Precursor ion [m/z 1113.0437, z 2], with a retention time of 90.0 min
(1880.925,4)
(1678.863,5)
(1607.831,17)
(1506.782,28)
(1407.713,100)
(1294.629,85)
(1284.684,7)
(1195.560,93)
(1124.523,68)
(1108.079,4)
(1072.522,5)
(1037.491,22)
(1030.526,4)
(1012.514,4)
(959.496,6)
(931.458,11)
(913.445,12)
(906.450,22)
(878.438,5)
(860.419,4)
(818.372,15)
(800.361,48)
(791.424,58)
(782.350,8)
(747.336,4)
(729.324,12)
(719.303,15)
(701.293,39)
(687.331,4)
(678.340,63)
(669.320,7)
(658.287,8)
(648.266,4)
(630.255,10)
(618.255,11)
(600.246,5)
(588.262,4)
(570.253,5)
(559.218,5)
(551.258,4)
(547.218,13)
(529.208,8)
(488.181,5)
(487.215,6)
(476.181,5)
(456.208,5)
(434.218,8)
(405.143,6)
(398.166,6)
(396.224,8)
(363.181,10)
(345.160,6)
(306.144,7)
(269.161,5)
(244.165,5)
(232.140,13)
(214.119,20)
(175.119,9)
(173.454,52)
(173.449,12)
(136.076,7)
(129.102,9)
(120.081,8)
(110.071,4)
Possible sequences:
* AAAMSDATVIVASMDLPFAMGR | 99%
Mods: none
Cleavages seen: 17 of 21
Taxon: Sulfurospirillum multivorans
Observed mass: 2224.073 Da
Stretches of unproven order: S5-D6, P17-F18
Peak identities: immonium F (120.081), y1 (175.119), b3 (214.119), y2 (232.140), b4 (345.160), y3 (363.181), internal AMSD (405.143), y4 (434.218), b6-H2O (529.208), b6 (547.218), b7-H2O (600.246), b7 (618.255), y6 (678.340), b8-H2O (701.293), b8 (719.303), y7 (791.424), b9-H2O (800.361), b9 (818.372), y8 (906.450), b10-H2O (913.445), b10 (931.458), b11-H2O (1012.514), b11 (1030.526), y9 (1037.491), y10 (1124.523), y11 (1195.560), y12 (1294.629), y13 (1407.713), y14 (1506.782), y15 (1607.831), y16 (1678.863), y18 (1880.925)

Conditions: The study covers Sulfurospirillum multivorans and Sulfurospirillum cavolei NBRC 109482. Proteolysis was carried out with trypsin. The measurements used Orbitrap Fusion as the mass spectrometer and HCD for fragmentation.